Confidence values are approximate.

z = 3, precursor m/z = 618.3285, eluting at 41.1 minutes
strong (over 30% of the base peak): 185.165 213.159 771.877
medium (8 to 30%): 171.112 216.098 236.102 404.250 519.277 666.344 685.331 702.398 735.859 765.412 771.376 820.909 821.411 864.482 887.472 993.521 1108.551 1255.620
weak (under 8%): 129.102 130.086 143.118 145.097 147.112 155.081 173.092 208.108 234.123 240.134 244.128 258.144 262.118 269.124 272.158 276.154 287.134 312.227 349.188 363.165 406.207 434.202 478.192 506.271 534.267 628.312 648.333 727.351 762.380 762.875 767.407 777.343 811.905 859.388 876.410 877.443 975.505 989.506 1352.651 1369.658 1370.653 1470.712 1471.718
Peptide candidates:
1. VLVATNFDEVVFDKEK (99%)
Modifications: none; Formula: C85H133N19O27; Calculated monoisotopic mass: 1851.9618 Da; Mass error: +1.0 ppm; Share of listed intensity explained: 88%; Bond coverage: 15 of 15; Organism: Nezara viridula; Neutral mass: 1851.964 Da; Order not shown by the fragments: none
Fragment matches:
147.112 → y1
276.154 → y2
404.250 → y3
519.277 → y4
666.344 → y5
765.412 → y6
864.482 → y7
993.521 → y8
1108.551 → y9
1255.620 → y10
628.312 → y10++
1369.658 → y11
685.331 → y11++
1470.712 → y12
735.859 → y12++
771.376 → y13++
820.909 → y14++
877.443 → y15++
213.159 → b2
312.227 → b3
129.102 → y1-H2O
130.086 → y1-NH3
258.144 → y2-H2O
648.333 → y5-H2O
975.505 → y8-H2O
727.351 → y12-NH3++
811.905 → y14-H2O++
185.165 → a2
143.118 → internal VA-CO
145.097 → internal AT-CO
155.081 → internal AT-H2O
171.112 → internal VA
173.092 → internal AT
216.098 → internal TN
234.123 → internal NF-CO
244.128 → internal DK
262.118 → internal NF
269.124 → internal ATN-H2O
272.158 → internal VAT
287.134 → internal ATN
363.165 → internal TNF
434.202 → internal ATNF
478.192 → internal TNFD
771.877 → y13++ isotope
821.411 → y14++ isotope
1370.653 → y11 isotope
1471.718 → y12 isotope

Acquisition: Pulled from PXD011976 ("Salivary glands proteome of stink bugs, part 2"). Sample origin: Nezara viridula. Experimental condition: material: salivary glands; sex and stage: mature female; extract: soluble protein extract, trypsin digest. Enzyme used for proteolysis: trypsin. MS instrument: Q Exactive Plus.